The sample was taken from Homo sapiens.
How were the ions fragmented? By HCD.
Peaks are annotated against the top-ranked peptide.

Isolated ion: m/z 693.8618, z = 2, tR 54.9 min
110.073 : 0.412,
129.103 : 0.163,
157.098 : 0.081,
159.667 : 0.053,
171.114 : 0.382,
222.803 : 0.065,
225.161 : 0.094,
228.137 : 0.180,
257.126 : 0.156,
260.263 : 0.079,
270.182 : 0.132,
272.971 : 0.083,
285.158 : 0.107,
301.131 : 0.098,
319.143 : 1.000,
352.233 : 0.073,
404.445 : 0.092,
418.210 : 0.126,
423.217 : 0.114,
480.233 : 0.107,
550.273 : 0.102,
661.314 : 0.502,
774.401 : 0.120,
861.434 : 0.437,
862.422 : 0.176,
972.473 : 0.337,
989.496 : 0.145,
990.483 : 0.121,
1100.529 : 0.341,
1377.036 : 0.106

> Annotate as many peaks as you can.
  110.073 immonium H
  129.103 int GV-CO
  157.098 int GV
  171.114 b2
  228.137 int VQ
  257.126 int QQ
  270.182 b3
  285.158 int GVQ
  301.131 y2-H2O
  319.143 y2
  418.210 y3
  423.217 int WVH
  550.273 y9-H2O^2
  661.314 y5
  774.401 y6
  861.434 y7
  972.473 y8-NH3
  989.496 y8
  1100.529 y9-NH3

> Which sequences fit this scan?
LGVQQSLGWVHY [high]

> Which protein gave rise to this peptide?
Cyclin-dependent kinases regulatory subunit 2 (CKS2, P33552), residues 46 to 57.